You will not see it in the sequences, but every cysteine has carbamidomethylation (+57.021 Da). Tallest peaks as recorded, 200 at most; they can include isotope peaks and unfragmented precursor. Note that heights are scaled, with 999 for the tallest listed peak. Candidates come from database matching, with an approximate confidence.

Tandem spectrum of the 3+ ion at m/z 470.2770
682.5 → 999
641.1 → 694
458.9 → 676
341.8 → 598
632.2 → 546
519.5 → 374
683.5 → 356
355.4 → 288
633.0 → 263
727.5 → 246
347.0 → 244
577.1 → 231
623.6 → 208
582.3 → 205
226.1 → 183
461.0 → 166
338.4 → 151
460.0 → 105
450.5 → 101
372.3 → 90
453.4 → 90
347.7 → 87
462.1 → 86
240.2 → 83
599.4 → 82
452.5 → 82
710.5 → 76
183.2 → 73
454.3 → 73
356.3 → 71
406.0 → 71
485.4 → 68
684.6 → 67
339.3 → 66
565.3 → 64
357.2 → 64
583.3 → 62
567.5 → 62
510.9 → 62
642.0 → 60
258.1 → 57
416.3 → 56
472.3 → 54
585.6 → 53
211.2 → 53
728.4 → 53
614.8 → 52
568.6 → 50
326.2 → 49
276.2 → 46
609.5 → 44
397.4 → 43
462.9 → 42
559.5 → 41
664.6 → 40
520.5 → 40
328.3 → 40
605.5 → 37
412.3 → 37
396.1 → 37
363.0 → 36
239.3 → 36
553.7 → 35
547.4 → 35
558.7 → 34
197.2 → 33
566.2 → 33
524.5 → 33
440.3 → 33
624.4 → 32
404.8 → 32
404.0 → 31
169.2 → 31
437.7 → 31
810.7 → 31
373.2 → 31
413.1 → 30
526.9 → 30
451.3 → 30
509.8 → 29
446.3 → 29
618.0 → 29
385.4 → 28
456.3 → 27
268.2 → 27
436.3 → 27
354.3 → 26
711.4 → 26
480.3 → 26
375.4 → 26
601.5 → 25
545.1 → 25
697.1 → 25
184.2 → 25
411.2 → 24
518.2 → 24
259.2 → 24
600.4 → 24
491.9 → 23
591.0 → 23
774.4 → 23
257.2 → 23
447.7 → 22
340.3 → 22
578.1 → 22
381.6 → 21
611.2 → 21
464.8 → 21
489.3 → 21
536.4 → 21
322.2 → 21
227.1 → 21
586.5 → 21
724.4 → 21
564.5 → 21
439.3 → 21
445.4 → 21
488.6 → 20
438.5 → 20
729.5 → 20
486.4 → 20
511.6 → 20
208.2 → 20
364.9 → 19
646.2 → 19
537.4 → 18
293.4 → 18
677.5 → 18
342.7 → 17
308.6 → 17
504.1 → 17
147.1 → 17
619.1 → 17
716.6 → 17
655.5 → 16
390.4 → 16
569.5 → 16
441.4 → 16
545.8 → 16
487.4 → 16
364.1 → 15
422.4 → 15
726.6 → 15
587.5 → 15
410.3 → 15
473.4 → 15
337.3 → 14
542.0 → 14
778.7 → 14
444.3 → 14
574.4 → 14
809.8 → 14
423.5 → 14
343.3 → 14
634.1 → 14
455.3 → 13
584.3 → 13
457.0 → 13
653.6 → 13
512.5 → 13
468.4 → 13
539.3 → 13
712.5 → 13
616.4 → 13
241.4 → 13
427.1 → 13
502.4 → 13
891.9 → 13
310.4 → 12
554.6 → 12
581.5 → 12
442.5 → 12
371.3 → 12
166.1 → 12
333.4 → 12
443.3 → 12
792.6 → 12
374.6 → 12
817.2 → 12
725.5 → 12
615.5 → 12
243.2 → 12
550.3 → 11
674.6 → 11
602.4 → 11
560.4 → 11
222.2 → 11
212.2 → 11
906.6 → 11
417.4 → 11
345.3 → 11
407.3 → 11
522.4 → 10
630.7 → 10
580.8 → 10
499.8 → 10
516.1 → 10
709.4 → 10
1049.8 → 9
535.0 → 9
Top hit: KQDLNKPLPVEK
Probability correct: 0.99
Calculated mass: 1407.8086 Da
Matched intensity: 46%
Bonds covered: 9 of 11
Precursor neutral mass: 1407.809 Da
Residues whose order the peaks leave open: P7-L8, P9-V10
Interpreted peaks:
b2-NH3: 240.2
b2: 257.2
y2: 276.2
y6 2+: 341.8
y9 3+: 347.0
b6-H2O 2+ or b3-NH3: 355.4
b3: 372.3
b3 iso1: 373.2
y4: 472.3
y4 iso1: 473.4
b4: 485.4
b4 iso1: 486.4
y9 2+: 519.5
y10 2+: 577.1
b5-NH3: 582.3
b5-NH3 iso1: 583.3
b5: 599.4
b5 iso1: 600.4
b11 2+: 632.2
y11 2+: 641.1
y6: 682.5
y6 iso1: 683.5
b6: 727.5
b6 iso1: 728.4

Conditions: Sampled organism(s): Bacillus subtilis subsp. subtilis str. 168. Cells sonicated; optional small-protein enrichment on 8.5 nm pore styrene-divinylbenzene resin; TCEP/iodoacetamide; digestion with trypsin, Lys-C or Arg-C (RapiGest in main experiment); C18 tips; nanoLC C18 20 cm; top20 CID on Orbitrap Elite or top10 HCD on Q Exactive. The sample: strain: 168 trp+; material: cells (intracellular proteins); extract: Lys-C digest; method: LTQ Orbitrap Elite, CID. Proteins were proteolysed with trypsin. Fragmentation | CID. Fragment tolerance: 0.5 m/z.